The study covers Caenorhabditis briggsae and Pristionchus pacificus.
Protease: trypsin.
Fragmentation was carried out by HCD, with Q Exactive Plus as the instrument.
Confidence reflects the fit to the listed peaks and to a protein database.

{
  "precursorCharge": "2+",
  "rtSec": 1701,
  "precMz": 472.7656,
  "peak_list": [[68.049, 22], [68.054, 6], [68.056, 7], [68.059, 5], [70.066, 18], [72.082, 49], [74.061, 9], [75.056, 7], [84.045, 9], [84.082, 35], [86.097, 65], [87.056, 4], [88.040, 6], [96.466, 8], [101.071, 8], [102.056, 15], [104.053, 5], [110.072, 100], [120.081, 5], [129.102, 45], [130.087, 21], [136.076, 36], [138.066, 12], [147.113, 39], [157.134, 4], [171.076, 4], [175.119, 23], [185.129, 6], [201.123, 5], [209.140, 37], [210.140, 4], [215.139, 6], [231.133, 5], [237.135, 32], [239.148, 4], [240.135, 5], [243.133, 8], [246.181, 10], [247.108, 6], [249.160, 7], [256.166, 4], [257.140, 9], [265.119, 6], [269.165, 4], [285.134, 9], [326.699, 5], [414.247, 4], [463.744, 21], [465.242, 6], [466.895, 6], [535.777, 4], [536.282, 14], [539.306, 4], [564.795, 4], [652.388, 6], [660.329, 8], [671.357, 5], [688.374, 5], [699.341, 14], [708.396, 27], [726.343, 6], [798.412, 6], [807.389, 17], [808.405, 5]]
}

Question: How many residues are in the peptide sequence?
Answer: It has 8 residues.

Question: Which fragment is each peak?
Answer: y1 +K (147.113); y2 +V (246.181); y6 (708.396); b2 +HV (237.135); b4 +VE (465.242); b5 +A (536.282); b6 +Y (699.341); b7 +V (798.412); y1-H2O (129.102); y1-NH3 (130.087); a2 (209.140); immonium V (72.082); immonium E-H2O (84.045); immonium K-NH3 (84.082); immonium E (102.056); immonium H (110.072); immonium Y (136.076)

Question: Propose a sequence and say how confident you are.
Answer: HVVEAYVK (confidence 98%)

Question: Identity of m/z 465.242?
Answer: That's b4 at m/z 465.242, in other words the first 4 residues (HVVE), charge 1+.

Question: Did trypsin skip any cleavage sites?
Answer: No missed sites.

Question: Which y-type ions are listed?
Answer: y1, y2 and y6.

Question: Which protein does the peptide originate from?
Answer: Peptidase (WBGene00280556, A0A2A6C1S1, Pristionchus pacificus), residues 1079 to 1086.